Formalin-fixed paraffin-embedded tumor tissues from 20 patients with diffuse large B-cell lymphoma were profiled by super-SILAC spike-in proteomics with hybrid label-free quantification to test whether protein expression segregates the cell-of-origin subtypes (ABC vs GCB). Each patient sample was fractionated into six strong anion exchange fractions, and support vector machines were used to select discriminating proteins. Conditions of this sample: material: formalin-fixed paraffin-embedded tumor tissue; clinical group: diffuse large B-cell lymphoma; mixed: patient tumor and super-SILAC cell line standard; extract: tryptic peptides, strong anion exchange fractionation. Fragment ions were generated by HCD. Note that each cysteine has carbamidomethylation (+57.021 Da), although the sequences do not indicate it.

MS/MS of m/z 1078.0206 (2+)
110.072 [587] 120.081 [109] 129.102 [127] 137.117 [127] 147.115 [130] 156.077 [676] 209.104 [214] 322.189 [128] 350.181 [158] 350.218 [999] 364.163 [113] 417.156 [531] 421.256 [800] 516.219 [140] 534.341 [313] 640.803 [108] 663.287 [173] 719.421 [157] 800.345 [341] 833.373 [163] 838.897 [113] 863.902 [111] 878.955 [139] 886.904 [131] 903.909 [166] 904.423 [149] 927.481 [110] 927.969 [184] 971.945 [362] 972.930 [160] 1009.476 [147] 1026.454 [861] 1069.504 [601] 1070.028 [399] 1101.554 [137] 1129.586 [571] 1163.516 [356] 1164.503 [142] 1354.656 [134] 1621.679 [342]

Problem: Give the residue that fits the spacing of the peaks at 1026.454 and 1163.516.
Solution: The gap amounts to 137.062; the matching residue is histidine (H) at residue mass 137.059.

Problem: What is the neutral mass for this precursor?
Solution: It is 2154.027 Da, since (m/z − 1.00728) × 2 gives that value.

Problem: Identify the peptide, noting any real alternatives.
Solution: VIHALGQSWHPEHFVCTH [0.99]

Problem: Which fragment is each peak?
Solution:
110.072	imm. H
120.081	imm. F
156.077	y(1)
209.104	internal-HA
322.189	internal-IHA
350.218	b(3)
364.163	internal-HPE
417.156	y(3)
421.256	b(4)
516.219	y(4)
534.341	b(5)
663.287	y(5)
719.421	b(7)
800.345	y(6)
971.945	y(16)^2+
1026.454	y(8)
1069.504	parent-NH3^2+
1129.586	b(10)
1163.516	y(9)
1621.679	y(13)

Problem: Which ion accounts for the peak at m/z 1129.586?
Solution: mz=1129.586; ion=b(10); description=the first 10 residues (VIHALGQSWH), charge 1+